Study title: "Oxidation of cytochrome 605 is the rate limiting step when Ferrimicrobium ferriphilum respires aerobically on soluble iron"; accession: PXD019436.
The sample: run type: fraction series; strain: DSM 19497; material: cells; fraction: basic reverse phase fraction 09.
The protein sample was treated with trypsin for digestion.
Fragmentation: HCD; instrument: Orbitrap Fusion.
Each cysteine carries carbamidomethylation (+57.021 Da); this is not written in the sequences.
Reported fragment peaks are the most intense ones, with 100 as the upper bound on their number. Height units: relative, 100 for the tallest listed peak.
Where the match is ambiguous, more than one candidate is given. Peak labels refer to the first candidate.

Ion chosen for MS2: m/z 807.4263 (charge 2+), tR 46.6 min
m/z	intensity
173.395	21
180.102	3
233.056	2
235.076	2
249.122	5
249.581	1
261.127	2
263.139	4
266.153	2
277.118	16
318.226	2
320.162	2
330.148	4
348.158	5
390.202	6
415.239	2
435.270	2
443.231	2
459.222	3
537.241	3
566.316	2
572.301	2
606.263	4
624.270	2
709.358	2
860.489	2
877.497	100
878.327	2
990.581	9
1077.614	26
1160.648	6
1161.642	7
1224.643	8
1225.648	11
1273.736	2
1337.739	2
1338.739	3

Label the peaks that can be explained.
int. M[Oxidation]S 235.076, a2+ 249.122, int. IM[Oxidation] 261.127, b2+ 277.118, int. IM[Oxidation]S-H2O 330.148, int. IM[Oxidation]S 348.158, b3+ 390.202, y3+ 435.270, int. PTLM 443.231, b4+ 537.241, y4+ 566.316, b5-H2O+ 606.263, b5+ 624.270, y7+ 877.497, y8+ 990.581, y9+ 1077.614, y10-CH4SO+ 1160.648, y10-CH4SO+ isotope 1161.642, y10+ 1224.643, y10+ isotope 1225.648, y11-CH4SO+ 1273.736, y11+ 1337.739, y11+ isotope 1338.739

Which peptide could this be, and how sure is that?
{"FEIM[Oxidation]SIPTLMLFR": "99%"}

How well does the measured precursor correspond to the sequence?
The m/z calculates to 807.4251, so the error is +1.4 ppm.

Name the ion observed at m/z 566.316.
The peak at m/z 566.316 is assigned to y4+, which represents the last 4 residues (MLFR), charge 1+.

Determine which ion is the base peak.
The identity of the m/z 877.497 peak is y7+: the last 7 residues (PTLMLFR), charge 1+.

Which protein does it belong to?
Thioredoxin (trxA2, A0A0D8FT52), residues 71 to 83.